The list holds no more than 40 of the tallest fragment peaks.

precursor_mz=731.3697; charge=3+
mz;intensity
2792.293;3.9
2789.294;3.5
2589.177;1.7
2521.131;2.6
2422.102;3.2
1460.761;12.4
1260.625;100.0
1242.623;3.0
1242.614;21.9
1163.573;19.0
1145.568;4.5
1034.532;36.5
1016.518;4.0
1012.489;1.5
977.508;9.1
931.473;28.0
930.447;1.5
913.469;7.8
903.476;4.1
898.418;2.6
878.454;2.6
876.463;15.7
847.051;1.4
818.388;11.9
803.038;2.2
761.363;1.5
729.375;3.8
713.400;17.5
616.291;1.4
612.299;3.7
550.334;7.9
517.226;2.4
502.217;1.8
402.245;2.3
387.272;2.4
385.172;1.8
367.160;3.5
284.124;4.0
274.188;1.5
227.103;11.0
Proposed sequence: TTVKESN[Deamidated]GLPEGTYYYIVR selected as M+1
How sure: 90%
Theoretical neutral mass: 2190.0845 Da | Intensity explained: 84% | Source protein: Conserved repeat domain protein (Fjoh_3952, A5FCV7) | Organism: Flavobacterium johnsoniae | Observed mass: 2191.087 Da (M+1 peak)
Annotated peaks: int(PE) = 227.103, y2 = 274.188, int(PEG) = 284.124, int(PEGT) = 385.172, y3 = 387.272, y4 = 550.334, y5 = 713.400, b7 = 761.363, b8 = 818.388, y6 = 876.463, a9 = 903.476, b9-H2O = 913.469, b9 = 931.473, y7 = 977.508, y8-H2O = 1016.518, y8 = 1034.532, y9-H2O = 1145.568, y9 = 1163.573, y10-H2O = 1242.614, y10 = 1260.625

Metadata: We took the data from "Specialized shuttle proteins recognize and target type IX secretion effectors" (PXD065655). This sample is of Flavobacterium johnsoniae origin. Sample details: strain: CJ1827 (streptomycin-resistant derivative of ATCC 17061); material: cell lysate; medium: Casitone Yeast Extract (CYE); extract: anti-GFP co-immunoprecipitation after DSSO cross-linking. Enzyme: trypsin. Instrument of acquisition: Q Exactive Plus. Peaks come from MaxQuant's processed lists, in which most multiply charged fragments are given as 1+.